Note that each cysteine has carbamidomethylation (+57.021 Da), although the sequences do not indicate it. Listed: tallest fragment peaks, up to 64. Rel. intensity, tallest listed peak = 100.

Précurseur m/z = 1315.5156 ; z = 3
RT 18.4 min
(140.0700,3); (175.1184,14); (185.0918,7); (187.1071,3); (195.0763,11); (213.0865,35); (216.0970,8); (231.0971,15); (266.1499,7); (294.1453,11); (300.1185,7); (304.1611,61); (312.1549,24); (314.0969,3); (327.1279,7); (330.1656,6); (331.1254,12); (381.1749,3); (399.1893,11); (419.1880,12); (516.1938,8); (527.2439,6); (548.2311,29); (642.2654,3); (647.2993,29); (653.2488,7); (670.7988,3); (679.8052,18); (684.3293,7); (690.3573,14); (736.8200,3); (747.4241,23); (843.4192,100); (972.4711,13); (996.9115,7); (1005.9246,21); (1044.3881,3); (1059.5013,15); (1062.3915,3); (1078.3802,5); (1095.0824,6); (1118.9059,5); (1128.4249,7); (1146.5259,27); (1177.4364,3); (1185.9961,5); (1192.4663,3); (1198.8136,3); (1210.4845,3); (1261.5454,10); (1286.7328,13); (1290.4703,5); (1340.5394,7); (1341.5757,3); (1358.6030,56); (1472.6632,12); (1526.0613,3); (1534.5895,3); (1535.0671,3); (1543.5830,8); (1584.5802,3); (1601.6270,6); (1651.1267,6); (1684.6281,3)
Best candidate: (ac)-EETVSQDCNQDMEEMMSEQENPDSSEPVVEDER
Chance of being right: 0.90
Modifications: acetylation on the N-terminus | Molecular formula: C153H238N42O72S4 | Calculated monoisotopic mass: 3943.5136 Da | Precursor mass error: +2.9 ppm | Explained intensity: 67% | Bond coverage: 12 of 32 | Protein: Aspartyl/asparaginyl beta-hydroxylase (ASPH, Q12797) | Protein positions: 215-247 | Organism: Homo sapiens | Neutral mass: 3943.525 Da | Stretches of unproven order: E1-E20, P27-V28
Matched peaks: 175.1184 (y1 +R), 304.1611 (y2 +E), 419.1880 (y3 +D), 548.2311 (y4 +E), 647.2993 (y5 +V), 843.4192 (y7 +PV), 972.4711 (y8 +E), 1059.5013 (y9 +S), 1146.5259 (y10 +S), 1261.5454 (y11 +D), 1358.6030 (y12 +P), 679.8052 (y12²⁺), 736.8200 (y13²⁺ +N), 1341.5757 (y12-NH3), 670.7988 (y12-H2O²⁺), 185.0918 (PD-CO internal), 187.1071 (VS internal), 213.0865 (PD internal), 216.0970 (SQ internal), 231.0971 (ET internal), 300.1185 (PDS internal), 312.1549 (ETV-H2O internal), 327.1279 (NPD internal), 330.1656 (ETV internal), 331.1254 (SQD internal), 516.1938 (PDSSE internal)

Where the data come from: Sample from Homo sapiens. Ions fragmented via HCD.